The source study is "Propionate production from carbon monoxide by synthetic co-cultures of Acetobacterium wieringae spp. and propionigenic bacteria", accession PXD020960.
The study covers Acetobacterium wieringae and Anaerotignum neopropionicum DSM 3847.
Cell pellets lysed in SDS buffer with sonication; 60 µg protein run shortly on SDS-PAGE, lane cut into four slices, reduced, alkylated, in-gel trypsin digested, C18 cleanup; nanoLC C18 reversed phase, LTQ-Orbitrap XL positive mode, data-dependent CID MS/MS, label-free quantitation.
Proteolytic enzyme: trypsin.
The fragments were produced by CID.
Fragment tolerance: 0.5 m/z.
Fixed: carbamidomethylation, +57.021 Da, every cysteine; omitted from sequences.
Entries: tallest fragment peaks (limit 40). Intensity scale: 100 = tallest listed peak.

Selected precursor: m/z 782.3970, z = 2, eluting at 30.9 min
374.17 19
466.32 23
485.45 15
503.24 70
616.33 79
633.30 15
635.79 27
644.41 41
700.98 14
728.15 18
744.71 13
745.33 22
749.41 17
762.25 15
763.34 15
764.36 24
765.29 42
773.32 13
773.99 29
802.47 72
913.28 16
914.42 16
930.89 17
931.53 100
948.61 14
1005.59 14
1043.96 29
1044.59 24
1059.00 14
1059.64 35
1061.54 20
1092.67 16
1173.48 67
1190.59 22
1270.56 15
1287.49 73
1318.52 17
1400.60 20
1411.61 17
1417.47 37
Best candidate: YLNNQEWLEQVK
Posterior probability: 99%
Other contenders: none
Modified residues: none
Error: +4.2 ppm
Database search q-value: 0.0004
Specificity: one end was not made by the enzyme
Residues the ladder does not order: none
Interpreted peaks:
y3+ or b3-NH3+	374.17
y7++	466.32
y4+	503.24
y5+	616.33
b5+	633.30
y10++	644.41
y11++	700.98
b6-NH3+	745.33
b6+	762.25
p-H2O++	773.32
y6+	802.47
y7-NH3+	914.42
y7+	931.53
b7+	948.61
b8-NH3+	1044.59
y8+	1059.64
b8+	1061.54
y9+	1173.48
b9+	1190.59
y10-NH3+	1270.56
y10+	1287.49
b10+	1318.52
y11+ or b11-NH3+	1400.60
b11+	1417.47